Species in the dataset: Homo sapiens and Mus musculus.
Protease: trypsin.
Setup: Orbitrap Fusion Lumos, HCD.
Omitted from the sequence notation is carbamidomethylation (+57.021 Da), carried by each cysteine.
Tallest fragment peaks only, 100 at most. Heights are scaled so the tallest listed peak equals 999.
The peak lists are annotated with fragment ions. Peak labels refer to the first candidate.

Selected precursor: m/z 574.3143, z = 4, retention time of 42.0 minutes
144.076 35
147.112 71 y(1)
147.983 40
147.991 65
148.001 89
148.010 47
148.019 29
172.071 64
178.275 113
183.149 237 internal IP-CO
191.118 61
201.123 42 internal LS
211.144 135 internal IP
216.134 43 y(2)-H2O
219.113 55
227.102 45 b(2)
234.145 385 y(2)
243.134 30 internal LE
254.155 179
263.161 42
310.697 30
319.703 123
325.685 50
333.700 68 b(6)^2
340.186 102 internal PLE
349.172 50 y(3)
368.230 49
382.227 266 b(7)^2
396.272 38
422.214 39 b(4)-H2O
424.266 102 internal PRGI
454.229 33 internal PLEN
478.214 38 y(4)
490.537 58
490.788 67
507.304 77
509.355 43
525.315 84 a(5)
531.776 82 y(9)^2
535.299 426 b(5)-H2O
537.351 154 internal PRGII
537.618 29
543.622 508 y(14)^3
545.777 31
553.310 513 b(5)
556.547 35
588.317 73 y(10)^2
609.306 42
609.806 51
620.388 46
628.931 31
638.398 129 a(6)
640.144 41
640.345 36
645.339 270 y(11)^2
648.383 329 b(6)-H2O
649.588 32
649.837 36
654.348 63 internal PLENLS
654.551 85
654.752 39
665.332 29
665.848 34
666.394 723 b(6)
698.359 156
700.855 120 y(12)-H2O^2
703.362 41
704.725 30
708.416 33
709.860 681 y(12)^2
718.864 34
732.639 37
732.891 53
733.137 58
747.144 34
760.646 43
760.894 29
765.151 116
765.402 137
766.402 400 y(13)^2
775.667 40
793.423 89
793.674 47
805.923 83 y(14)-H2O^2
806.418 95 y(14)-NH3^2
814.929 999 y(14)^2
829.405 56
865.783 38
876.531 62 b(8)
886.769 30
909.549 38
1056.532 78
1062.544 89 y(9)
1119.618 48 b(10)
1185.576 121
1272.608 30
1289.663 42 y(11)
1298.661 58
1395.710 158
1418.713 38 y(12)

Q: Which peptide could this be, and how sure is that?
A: EPRGIIPLENLSIREVEDSK
Chance of being right: 0.99
Competing matches: n/a

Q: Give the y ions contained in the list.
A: y1, y2, y3, y4, y9, y10, y11, y12, y13 and y14.